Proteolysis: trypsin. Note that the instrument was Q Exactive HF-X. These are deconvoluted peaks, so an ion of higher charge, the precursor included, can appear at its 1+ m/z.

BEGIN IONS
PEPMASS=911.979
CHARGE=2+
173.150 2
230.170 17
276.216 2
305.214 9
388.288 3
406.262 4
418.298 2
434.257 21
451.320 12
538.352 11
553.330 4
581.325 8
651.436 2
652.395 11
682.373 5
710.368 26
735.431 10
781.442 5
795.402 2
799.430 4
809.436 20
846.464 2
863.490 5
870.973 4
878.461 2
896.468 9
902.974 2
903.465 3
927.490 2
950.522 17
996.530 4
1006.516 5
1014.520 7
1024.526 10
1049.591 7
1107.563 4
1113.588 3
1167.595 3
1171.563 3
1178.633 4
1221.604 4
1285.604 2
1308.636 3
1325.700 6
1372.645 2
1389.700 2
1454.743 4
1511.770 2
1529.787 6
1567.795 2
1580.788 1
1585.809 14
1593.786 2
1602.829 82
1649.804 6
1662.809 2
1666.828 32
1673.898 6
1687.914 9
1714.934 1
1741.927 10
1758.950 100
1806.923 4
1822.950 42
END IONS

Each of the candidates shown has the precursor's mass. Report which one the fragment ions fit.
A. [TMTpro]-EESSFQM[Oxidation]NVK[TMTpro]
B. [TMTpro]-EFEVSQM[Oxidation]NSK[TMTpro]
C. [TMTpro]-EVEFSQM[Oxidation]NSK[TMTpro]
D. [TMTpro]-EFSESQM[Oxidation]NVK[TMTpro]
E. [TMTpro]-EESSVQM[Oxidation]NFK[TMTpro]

[TMTpro]-EFEVSQM[Oxidation]NSK[TMTpro], option B. Totals of matched b and y ions: 4 for A, 17 for B, 14 for C, 5 for D and 4 for E.

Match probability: 0.99
Interpreted peaks:
305.214: tag ion
406.262: a1
434.257: b1
451.320: y1
538.352: y2
553.330: a2
581.325: b2
652.395: y3
682.373: a3
710.368: b3
735.431: y4-CH4SO
781.442: a4
799.430: y4
809.436: b4
863.490: y5-CH4SO
878.461: b5-H2O
896.468: b5
902.974: parent-H2O 2+
903.465: parent-NH3 2+
927.490: y5
950.522: y6-CH4SO
996.530: a6
1006.516: b6-H2O
1014.520: y6
1024.526: b6
1049.591: y7-CH4SO
1107.563: b7-CH4SO
1113.588: y7
1171.563: b7
1178.633: y8-CH4SO
1221.604: b8-CH4SO
1285.604: b8
1308.636: b9-CH4SO
1325.700: y9-CH4SO
1372.645: b9
1389.700: y9
1822.950: parent